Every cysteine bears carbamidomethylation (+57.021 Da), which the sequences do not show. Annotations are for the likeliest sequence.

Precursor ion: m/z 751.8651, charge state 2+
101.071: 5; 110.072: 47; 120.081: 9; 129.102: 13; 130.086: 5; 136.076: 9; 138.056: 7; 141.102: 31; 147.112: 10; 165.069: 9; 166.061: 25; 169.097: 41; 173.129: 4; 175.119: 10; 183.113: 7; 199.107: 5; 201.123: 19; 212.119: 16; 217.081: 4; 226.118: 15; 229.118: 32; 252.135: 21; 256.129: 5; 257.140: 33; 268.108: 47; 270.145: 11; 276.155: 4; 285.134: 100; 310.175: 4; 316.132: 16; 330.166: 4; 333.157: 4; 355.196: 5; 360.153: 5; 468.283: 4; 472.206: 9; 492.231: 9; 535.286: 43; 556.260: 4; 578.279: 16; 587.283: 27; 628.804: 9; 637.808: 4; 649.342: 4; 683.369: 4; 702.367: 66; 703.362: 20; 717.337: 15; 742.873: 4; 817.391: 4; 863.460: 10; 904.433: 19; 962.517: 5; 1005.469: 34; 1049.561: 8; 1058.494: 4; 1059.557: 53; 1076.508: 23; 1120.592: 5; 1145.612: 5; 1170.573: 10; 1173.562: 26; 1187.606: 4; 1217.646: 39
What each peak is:
129.102,y1-H2O
130.086,y1-NH3
147.112,y1
201.123,a2
229.118,b2
252.135,int. TPA-H2O
270.145,int. TPA
276.155,y2
330.166,b3
472.206,int. PATSD
492.231,y4
556.260,int. PLSEE
578.279,y11-H2O++
587.283,y11++
628.804,y12-H2O++
637.808,y12++
702.367,y6
817.391,y7
904.433,y8
1005.469,y9
1058.494,y10-H2O
1076.508,y10
1173.562,y11
What it could be:
1. LDTPATSDPLSEEK - 99%
Mods: none
Theoretical neutral mass: 1501.7148 Da
Precursor mass error: +0.6 ppm
Bonds covered: 10 of 13
Species: Homo sapiens
Precursor neutral mass: 1501.716 Da
Order not shown by the fragments: L1-D2, P9-L10, S11-E12

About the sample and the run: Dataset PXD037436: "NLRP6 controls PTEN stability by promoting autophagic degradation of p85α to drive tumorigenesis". The sample originates from Homo sapiens. Sample details: treatment: Flag-p85α plasmid transfection; extract: anti-Flag immunoprecipitation, SDS-PAGE in-gel digest. Digested with trypsin. Peptides were fragmented with HCD and the spectra were recorded on Q Exactive.